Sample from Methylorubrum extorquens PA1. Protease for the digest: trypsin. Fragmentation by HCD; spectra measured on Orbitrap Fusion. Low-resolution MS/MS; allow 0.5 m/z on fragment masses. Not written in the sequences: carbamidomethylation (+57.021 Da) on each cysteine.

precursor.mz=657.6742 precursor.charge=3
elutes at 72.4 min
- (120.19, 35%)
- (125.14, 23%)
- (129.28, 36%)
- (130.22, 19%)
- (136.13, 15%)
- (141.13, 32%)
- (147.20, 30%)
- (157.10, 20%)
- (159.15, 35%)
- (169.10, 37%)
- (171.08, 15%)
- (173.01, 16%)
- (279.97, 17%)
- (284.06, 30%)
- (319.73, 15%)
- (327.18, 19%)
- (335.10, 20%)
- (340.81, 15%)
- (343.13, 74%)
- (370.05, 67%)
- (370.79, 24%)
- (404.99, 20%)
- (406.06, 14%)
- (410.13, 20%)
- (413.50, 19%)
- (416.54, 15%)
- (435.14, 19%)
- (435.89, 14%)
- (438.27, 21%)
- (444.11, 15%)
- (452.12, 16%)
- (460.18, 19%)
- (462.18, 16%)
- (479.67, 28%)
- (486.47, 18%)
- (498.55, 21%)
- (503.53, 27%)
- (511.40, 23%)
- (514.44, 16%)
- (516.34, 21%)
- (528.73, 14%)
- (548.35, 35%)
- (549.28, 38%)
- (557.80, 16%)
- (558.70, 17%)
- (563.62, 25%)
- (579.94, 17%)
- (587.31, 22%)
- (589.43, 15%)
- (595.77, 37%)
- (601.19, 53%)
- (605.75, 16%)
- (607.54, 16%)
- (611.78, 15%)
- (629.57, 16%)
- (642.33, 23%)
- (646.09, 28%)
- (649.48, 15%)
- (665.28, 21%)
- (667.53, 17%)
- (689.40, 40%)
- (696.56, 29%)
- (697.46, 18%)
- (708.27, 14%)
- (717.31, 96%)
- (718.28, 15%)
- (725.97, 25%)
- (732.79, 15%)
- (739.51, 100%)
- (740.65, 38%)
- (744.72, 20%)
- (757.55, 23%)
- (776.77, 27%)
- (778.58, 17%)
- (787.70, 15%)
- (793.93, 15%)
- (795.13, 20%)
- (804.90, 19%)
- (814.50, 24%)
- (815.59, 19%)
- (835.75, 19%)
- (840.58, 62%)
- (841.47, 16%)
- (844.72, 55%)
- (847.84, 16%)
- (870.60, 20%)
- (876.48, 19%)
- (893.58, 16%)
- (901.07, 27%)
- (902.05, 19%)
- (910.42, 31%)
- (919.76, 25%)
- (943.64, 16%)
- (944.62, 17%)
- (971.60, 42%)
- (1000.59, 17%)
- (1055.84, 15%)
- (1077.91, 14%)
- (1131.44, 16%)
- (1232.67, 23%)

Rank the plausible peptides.
APPPPAGEPWMTPEGIPVK
ID confidence: firm, 99%

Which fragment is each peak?
147.20  y1
343.13  y3
642.33  y6
739.51  y7
840.58  y8
971.60  y9
486.47  y9++
804.90  y15++
169.10  b2
717.31  b8
814.50  b9
1000.59  b10
1232.67  b12
141.13  a2
159.15  W immonium
718.28  b8 M+1
740.65  y7 M+1
841.47  y8 M+1

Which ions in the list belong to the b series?
b2, b8, b9, b10 and b12.

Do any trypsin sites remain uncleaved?
The peptide contains none.